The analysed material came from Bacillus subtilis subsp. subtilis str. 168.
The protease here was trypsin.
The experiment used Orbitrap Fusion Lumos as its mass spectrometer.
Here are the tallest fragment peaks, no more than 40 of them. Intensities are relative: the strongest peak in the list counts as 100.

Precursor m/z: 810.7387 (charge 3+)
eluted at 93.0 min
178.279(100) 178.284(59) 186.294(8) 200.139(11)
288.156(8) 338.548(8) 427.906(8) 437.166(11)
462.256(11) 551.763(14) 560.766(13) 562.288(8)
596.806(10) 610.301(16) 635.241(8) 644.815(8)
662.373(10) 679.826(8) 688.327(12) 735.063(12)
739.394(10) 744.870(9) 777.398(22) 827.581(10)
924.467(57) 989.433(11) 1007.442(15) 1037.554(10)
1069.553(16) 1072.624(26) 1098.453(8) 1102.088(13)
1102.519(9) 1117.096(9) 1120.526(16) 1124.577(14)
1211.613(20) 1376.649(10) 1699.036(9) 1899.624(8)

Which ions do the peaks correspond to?
y4 = 462.26, y6 = 662.37, y7 = 777.40, y8 = 924.47, y9 = 1037.55, y10 = 1124.58, y11 = 1211.61, y19 2+ = 1069.55, b8 = 1007.44, b9 = 1120.53, b9 2+ = 560.77, b10 2+ = 610.30, b8-H2O = 989.43, b9-H2O = 1102.52, b9-H2O 2+ = 551.76, b11-H2O 2+ = 644.82, b12-H2O 2+ = 688.33, b13-H2O 2+ = 744.87, int SSI = 288.16

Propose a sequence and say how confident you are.
- EYTDNRIDLVSSIFDSISEVK: high

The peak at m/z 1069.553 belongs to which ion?
m/z 1069.553 represents y19 2+, namely the last 19 residues (TDNRIDLVSSIFDSISEVK), charge 2+.